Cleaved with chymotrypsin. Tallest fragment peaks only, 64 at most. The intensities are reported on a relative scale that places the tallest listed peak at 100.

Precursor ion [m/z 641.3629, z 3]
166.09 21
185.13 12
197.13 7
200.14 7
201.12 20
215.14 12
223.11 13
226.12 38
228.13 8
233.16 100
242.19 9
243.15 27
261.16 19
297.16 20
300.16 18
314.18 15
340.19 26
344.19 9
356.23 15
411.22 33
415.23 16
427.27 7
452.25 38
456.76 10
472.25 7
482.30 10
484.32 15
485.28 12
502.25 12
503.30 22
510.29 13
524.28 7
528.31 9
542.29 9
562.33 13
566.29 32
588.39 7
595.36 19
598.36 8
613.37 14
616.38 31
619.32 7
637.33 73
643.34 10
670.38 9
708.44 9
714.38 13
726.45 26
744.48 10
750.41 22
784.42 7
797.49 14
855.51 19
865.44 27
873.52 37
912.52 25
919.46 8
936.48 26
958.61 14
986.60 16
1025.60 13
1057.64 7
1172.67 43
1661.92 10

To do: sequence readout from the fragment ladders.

The precursor at m/z 641.3629, charge 3+, has a neutral mass of 1921.067 Da.

y ions in order from the C-terminus, measured from water plus a proton (19.018):
y1 166.09: +147.07 = F
y2 223.11: +57.02 = G
y4 452.25: +229.14 = perhaps K + T (order unknown)
y5 566.29: +114.04 = N
y6 637.33: +71.04 = A
y7 750.41: +113.08 = L/I
y8 865.44: +115.03 = D
y9 936.48: +71.04 = A
y? 1661.92: +725.44 = a stretch of undetermined residues
Subtract the last y ion from the whole peptide (MH+): 260.15 = perhaps F + L/I (order unknown)

b series, read from the N-terminus, starting from a proton (1.007):
b2 261.16: +260.15 = perhaps F + L/I (order unknown)
b4 503.30: +242.14 = perhaps E + L/I, or K + N (order unknown)
b5 616.38: +113.08 = L/I
b6 744.48: +128.10 = K
b7 873.52: +129.04 = E
b8 986.60: +113.08 = L/I
b9 1057.64: +71.04 = A
b10 1172.67: +115.03 = D

Result: [260.15 Da][242.14 Da]LKELADLAN[229.14 Da]GF, incomplete where a mass is shown. Any L could be I.

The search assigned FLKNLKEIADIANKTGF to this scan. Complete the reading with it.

260.15 = FL (calculated 260.152)
242.14 = KN (calculated 242.138)
229.14 = KT (calculated 229.143)
The peptide's calculated mass is 1921.067 Da.

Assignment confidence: 0.99
Peak annotations: 233.16 = a2, 637.33 = y6, 1172.67 = b10, 452.25 = y4, 873.52 = b7, 566.29 = y5, 616.38 = b5, 865.44 = y8, 243.15 = KN internal, 936.48 = y9, 750.41 = y7, 503.30 = b4, 166.09 = y1, 261.16 = b2, 855.51 = b7-H2O, 300.16 = IAD internal, 986.60 = b8, 415.23 = ANKT internal, 484.32 = KNLK internal, 356.23 = LKN internal, 314.18 = ANK internal, 958.61 = a8, 223.11 = y2, 185.13 = IA internal, 485.28 = NLKE internal, 1661.92 = y15, 744.48 = b6, 670.38 = b12-NH3(2+), 242.19 = LK internal, 344.19 = NKT internal, 228.13 = NL internal, 919.46 = y9-NH3, 619.32 = y6-H2O, 200.14 = NL-CO internal, 588.39 = a5, 427.27 = IANK internal, 1057.64 = b9